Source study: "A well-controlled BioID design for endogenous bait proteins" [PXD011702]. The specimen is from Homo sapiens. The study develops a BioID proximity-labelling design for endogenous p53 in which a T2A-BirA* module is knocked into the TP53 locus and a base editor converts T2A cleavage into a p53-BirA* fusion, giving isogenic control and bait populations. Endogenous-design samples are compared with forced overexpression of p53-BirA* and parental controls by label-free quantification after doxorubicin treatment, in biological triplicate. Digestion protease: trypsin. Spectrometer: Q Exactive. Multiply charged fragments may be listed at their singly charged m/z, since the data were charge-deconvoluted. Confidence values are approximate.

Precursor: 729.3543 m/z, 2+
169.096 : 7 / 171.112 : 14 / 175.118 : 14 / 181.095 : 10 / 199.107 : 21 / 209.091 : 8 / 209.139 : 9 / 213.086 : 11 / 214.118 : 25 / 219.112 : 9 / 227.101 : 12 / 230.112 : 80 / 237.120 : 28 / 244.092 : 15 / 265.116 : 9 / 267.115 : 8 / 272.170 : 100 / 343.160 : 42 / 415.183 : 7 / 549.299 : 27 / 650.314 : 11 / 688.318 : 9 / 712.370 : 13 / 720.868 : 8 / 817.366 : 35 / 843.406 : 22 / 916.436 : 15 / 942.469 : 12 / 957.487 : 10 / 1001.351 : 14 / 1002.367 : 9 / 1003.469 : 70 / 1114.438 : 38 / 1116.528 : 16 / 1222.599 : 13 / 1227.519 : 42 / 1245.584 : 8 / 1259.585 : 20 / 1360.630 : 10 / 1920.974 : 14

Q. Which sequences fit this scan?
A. PTSETVMYPAYAK 99%

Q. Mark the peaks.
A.
ion	m/z
a_2	171.11
b_2-H2O	181.10
b_2	199.11
b_4	415.18
y_5	549.30
y_6	712.37
y_7	843.41
y_8	942.47
y_11	1259.59
y_12	1360.63

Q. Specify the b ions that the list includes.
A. b2 and b4.

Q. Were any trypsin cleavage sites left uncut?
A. Missed cleavages: none.

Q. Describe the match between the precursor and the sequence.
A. Against the calculated m/z of 729.3527, the error is +2.2 ppm.